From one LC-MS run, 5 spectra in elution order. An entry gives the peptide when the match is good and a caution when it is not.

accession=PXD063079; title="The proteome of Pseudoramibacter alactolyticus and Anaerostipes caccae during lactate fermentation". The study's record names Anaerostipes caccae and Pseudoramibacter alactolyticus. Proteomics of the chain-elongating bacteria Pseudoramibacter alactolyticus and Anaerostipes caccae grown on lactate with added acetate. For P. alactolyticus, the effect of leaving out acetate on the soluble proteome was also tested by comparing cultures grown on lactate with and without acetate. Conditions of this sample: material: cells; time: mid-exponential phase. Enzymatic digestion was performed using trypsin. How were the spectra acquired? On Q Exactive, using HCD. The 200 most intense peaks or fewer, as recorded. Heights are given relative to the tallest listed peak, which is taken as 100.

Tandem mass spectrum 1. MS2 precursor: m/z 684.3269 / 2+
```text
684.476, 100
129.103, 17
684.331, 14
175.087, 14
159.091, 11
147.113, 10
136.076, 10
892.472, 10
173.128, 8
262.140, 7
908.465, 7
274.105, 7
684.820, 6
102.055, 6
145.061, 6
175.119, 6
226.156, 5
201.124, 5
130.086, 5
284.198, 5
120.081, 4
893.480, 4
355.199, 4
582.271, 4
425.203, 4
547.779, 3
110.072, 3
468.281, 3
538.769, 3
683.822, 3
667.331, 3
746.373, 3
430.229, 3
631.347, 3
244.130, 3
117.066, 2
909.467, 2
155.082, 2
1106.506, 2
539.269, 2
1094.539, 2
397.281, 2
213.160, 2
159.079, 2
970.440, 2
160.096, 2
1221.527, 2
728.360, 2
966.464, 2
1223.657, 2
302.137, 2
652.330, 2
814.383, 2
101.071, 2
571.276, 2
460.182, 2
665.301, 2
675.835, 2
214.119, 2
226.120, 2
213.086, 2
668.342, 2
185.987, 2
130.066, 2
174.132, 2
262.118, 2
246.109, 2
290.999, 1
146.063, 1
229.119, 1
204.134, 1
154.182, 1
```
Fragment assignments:
  102.055 imm E
  117.066 a2
  129.103 y1-H2O
  130.086 y1-NH3
  136.076 imm Y
  145.061 b2
  146.063 b2 iso1
  147.113 y1
  159.091 imm W
  160.096 imm W iso1
  244.130 y2-H2O
  246.109 a3
  262.140 y2
  274.105 b3
  425.203 y3
  460.182 b4
  538.769 y8-H2O(2+)
  539.269 y8-H2O(2+) iso1
  547.779 y8(2+)
  667.331 y5
  684.331 p(2+)
  908.465 y7
  909.467 y7 iso1
  1094.539 y8
  1106.506 b9
  1221.527 b10
Best hit: SGEWP[Oxidation]KEIYDK
Posterior probability: 0.65
Other contenders: SGEW[Oxidation]PKEIYDK 0.10

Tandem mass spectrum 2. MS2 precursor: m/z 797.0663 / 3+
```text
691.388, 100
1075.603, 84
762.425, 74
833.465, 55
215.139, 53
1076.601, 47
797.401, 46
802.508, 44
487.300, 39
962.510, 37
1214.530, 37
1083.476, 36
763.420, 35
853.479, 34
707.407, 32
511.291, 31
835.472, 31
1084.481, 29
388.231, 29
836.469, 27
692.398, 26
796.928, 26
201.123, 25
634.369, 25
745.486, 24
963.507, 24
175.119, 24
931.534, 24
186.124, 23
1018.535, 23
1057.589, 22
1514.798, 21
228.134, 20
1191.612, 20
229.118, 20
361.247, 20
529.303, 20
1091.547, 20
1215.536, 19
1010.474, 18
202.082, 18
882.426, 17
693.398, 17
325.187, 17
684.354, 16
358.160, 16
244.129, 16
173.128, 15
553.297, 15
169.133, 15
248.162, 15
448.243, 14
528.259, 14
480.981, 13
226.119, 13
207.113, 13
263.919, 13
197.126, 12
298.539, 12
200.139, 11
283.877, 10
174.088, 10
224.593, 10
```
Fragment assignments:
  174.088 a2
  202.082 b2
  226.119 internal VGS-H2O
  244.129 internal VGS
  248.162 y2
  361.247 y3
  529.303 y11-H2O(2+)
  745.486 y7
  802.508 y8
  931.534 y9
  1057.589 y11-H2O
  1075.603 y11
  1076.601 y11 iso1
  1083.476 b10
  1084.481 b10 iso1
  1214.530 b11
  1215.536 b11 iso1
Best hit: NSSGYAM[Oxidation]KDLMVGSEGTLGIITK isolated at M+1
Posterior probability: 0.85
Modifications: oxidation on M7 | Formula: C101H170N26O36S2 | From protein: Glycolate oxidase, subunit GlcD (ANACAC_01353, B0MCR1) | Protein's organism: Anaerostipes caccae

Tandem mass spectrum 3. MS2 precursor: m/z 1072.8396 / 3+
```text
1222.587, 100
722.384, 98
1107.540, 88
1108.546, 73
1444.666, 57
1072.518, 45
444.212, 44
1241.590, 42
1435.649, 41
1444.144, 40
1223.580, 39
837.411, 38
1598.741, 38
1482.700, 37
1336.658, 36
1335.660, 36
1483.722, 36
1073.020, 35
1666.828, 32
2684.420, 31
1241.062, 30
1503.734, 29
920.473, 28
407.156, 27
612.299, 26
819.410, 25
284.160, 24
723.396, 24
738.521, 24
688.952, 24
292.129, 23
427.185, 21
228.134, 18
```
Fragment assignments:
  228.134 internal NI
  292.129 internal YQ
  407.156 internal DYQ
  427.185 b4-NH3
  444.212 b4
  722.384 y6
  819.410 y7-H2O
  837.411 y7
  1107.540 y10
  1108.546 y10 iso1
  1222.587 y11
  1335.660 y12
  1336.658 y12 iso1
  1435.649 y24-NH3(2+)
  1444.144 y24(2+)
  1482.700 y13
Best hit: TNIDYQYDIINHQDFIDGNVDTGFIER isolated at M+1
Posterior probability: 0.45
Other contenders: TNIDYQYDIIN[Deamidated]HQDFIDGNVDTGFIER 0.35; TNIDYQYDIINHQ[Deamidated]DFIDGNVDTGFIER 0.05
From protein: Biotin carboxylase (accC, B0MI45) | Protein's organism: Anaerostipes caccae

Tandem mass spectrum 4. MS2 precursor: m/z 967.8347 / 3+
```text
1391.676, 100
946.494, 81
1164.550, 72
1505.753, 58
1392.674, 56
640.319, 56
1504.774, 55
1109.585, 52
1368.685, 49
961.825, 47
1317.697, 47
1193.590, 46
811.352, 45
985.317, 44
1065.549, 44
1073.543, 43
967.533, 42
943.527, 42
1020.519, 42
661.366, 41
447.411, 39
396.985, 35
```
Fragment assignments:
  640.319 b12-NH3(2+)
  943.527 b9
  1020.519 y9
  1164.550 y11
  1368.685 b27-NH3(2+)
  1391.676 y14
  1392.674 y14 iso1
  1504.774 y15
Best hit: ETGKVVTVEEHSVIGGLGSAVC[Carbamidomethyl]DVLSEK isolated at M+2
Posterior probability: 0.60

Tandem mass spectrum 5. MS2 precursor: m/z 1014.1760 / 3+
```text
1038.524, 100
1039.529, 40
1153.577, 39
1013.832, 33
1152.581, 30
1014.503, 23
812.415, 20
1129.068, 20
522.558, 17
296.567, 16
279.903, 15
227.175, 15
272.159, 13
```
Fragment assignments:
  227.175 b2
  272.159 internal GTL
  812.415 y6
  1038.524 y8
  1039.529 y8 iso1
  1152.581 y9
  1153.577 y9 iso1
Best hit: LIATDIDGTLVEEAAM[Oxidation]NLNPEYFDVIR isolated at M+2
Posterior probability: 0.55